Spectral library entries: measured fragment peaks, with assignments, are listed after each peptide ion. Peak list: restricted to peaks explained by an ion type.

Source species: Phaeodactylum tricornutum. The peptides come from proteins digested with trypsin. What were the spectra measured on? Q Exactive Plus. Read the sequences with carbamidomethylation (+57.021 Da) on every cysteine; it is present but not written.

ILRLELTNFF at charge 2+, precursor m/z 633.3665
* 102.055 [0.03] imm E
* 120.080 [1.00] imm F
* 166.085 [0.13] y1+
* 197.127 [0.02] LT-H2O internal
* 199.179 [0.04] a2+
* 215.137 [0.03] LT internal
* 216.097 [0.05] TN internal
* 234.123 [0.05] NF-CO internal
* 243.132 [0.03] LE internal
* 262.116 [0.02] NF internal
* 313.153 [0.08] y2+
* 383.273 [0.03] b3+
* 550.817 [0.02] b9++
* 597.404 [0.02] a5+
* 625.399 [0.12] b5+
* 738.482 [0.08] b6+
* 811.528 [0.02] a7+
* 821.523 [0.05] b7-H2O+
* 822.498 [0.03] b7-NH3+
* 839.528 [0.06] b7+
* 925.579 [0.06] a8+
* 936.545 [0.02] b8-NH3+
* 953.571 [0.28] b8+
Certainty: secure